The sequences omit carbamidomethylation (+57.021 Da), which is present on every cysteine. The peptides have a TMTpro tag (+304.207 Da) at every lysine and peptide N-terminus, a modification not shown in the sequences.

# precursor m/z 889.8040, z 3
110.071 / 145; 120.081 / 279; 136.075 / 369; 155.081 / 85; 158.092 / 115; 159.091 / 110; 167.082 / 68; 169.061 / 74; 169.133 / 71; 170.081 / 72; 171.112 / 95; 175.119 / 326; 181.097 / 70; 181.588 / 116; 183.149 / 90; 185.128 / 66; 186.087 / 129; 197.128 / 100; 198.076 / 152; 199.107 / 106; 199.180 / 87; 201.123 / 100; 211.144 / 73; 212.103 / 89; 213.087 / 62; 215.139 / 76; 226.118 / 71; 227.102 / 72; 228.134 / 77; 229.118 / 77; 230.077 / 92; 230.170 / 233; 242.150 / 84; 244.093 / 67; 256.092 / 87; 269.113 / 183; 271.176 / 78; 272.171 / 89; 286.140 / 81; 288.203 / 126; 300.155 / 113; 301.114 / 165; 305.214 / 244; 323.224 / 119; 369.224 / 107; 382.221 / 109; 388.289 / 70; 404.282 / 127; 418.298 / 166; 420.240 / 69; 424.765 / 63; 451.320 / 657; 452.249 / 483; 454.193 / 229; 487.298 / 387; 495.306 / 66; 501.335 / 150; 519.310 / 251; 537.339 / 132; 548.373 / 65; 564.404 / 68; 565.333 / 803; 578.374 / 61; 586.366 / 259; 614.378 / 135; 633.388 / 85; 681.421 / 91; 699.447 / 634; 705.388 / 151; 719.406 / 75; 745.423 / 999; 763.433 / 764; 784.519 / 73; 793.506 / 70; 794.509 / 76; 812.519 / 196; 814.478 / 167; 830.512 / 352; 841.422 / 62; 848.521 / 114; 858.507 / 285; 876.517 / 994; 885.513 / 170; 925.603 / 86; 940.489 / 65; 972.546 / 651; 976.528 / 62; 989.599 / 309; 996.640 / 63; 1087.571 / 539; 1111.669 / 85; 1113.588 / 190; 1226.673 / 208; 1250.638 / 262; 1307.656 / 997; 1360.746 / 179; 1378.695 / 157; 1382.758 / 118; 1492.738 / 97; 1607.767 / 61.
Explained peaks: 136.075 = immonium Y | 158.092 = y1-NH3 | 171.112 = VA internal | 175.119 = y1 | 181.097 = PT-H2O internal | 183.149 = LP-CO internal | 185.128 = IA internal | 186.087 = NA internal | 197.128 = TI-H2O internal | 199.107 = PT internal | 201.123 = DL-CO internal | 211.144 = LP internal | 215.139 = TI internal | 229.118 = DL internal | 230.077 = DN internal | 242.150 = QL internal | 271.176 = y2-NH3 | 288.203 = y2 | 300.155 = IAD internal | 301.114 = ADN internal | 305.214 = whole tag | 452.249 = b1 | 487.298 = y4 | 501.335 = b2-CH4SO | 537.339 = a2 | 565.333 = b2 | 586.366 = y5 | 699.447 = y6 | 745.423 = b4-H2O | 763.433 = b4 | 812.519 = b5-CH4SO | 814.478 = y7 | 848.521 = a5 | 858.507 = b5-H2O | 876.517 = b5 | 885.513 = y8 | 925.603 = b6-CH4SO | 972.546 = y9 | 989.599 = b6 | 996.640 = b7-CH4SO | 1087.571 = y10 | 1111.669 = b8-CH4SO | 1250.638 = y11 | 1307.656 = y12 | 1360.746 = b10 | 1378.695 = y13 | 1492.738 = y14 | 1607.767 = y15
Best candidate: M(+15.99)LPTIIADNAGYDSADLVAQLR
Confidence: 99%
Alternatives: none
PTMs: oxidation on M1
Precursor mass error: -0.3 ppm
Share of listed intensity explained: 66%
Protein match: T-complex protein 1 subunit beta (Cct2, P80314)
Residues: 445-466
Protein's organism: Mus musculus
Observed mass: 2666.390 Da

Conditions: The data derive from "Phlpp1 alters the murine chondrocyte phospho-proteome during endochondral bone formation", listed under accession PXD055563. Organism of origin: Mus musculus. Recorded for this sample: material: chondrocytes; extract: total protein (unenriched); fraction: 04. The proteins had been digested by trypsin. Acquired on Orbitrap Fusion Lumos.